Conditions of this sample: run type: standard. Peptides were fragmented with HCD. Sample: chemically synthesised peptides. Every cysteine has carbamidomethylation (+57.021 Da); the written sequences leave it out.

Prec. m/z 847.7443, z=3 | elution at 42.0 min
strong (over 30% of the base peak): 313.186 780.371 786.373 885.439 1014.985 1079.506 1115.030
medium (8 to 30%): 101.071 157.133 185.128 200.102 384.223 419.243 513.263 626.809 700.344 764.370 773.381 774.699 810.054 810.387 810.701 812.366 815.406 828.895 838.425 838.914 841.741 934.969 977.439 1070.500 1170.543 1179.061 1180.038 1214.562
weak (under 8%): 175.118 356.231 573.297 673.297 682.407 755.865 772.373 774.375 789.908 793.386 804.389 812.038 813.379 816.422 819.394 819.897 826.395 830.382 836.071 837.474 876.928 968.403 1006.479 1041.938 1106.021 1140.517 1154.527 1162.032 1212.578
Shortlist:
1. LAQAECVLEQFGNEDHHKFIR (almost certain)
Modified residues: only the fixed ones
Elemental formula: C111H169N33O34S
Error: -4.7 ppm
Matched intensity: 72%
Bond coverage: 13 of 20
Stretches of unproven order: G12-D15, H16-I20
Explained peaks: 175.118 is y1, 837.474 is y6, 419.243 is y6(2+), 626.809 is y10(2+), 700.344 is y11(2+), 764.370 is y12(2+), 828.895 is y13(2+), 934.969 is y15(2+), 1014.985 is y16(2+), 1079.506 is y17(2+), 1115.030 is y18(2+), 1179.061 is y19(2+), 786.373 is y19(3+), 1214.562 is y20(2+), 810.054 is y20(3+), 185.128 is b2, 313.186 is b3, 384.223 is b4, 513.263 is b5, 673.297 is b6, 772.373 is b7, 885.439 is b8, 755.865 is y12-NH3(2+), 819.897 is y13-H2O(2+), 876.928 is y14-NH3(2+), 1006.479 is y16-NH3(2+), 1070.500 is y17-H2O(2+), 1106.021 is y18-H2O(2+), 1170.543 is y19-NH3(2+), 157.133 is a2, 356.231 is a4, 841.741 is precursor-H2O(3+), 200.102 is internal-AQ, 101.071 is immonium Q, 810.387 is y20(3+) 13C